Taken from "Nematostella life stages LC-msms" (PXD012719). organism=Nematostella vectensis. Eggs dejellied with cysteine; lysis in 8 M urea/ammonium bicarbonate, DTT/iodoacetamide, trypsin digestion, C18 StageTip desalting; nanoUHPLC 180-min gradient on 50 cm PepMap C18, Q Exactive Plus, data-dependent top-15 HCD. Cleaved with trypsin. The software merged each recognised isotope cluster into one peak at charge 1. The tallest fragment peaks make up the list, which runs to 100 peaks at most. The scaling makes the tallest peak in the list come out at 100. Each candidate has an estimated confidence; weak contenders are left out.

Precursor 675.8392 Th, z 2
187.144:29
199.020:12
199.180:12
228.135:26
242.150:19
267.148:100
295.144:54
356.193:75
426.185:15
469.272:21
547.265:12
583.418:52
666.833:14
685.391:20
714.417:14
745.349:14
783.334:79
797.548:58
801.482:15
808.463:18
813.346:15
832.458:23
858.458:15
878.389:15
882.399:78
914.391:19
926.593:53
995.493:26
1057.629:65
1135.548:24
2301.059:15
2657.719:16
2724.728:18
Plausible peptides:
  (carb)-ALQLVGGEFMDK - 35%
Assigned peaks:
  228.14 b2
  356.19 b3
  469.27 b4
  666.83 precursor-H2O^2
  783.33 y7
  882.40 y8
  995.49 y9